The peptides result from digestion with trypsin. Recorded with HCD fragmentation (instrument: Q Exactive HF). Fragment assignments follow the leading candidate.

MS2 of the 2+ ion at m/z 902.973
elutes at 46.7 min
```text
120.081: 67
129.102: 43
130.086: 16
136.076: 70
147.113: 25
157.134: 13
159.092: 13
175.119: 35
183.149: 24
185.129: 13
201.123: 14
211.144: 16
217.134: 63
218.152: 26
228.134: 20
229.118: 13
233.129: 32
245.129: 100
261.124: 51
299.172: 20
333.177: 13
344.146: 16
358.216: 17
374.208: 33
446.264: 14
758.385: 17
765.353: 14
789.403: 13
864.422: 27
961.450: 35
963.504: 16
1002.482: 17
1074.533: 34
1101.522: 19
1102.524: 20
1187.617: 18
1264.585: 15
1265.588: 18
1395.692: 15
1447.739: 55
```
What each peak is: 120.08 = immonium F; 129.10 = y1-H2O; 130.09 = y1-NH3; 136.08 = immonium Y; 147.11 = y1; 183.15 = PI-CO internal; 201.12 = y2-NH3; 211.14 = PI internal; 217.13 = a2; 218.15 = y2; 229.12 = DL internal; 233.13 = PY-CO internal; 245.13 = b2; 261.12 = PY internal; 333.18 = y3; 344.15 = DDL internal; 358.22 = b3; 374.21 = IPY internal; 446.26 = y4; 789.40 = y7; 961.45 = y9; 1074.53 = y10; 1187.62 = y11; 1447.74 = y13
Ranked matches: {"FPIPYILGDDLDLN[+0.9840]AK": "confident"}
PTMs: deamidation on N14
Elemental formula: C85H129N17O26
Calculated mass: 1803.9295 Da
Share of listed intensity explained: 73%
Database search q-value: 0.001
Source protein: Meprin A subunit (MEP1A, A0A8V0XT72)
Residues: 84-99
Taxon: Gallus gallus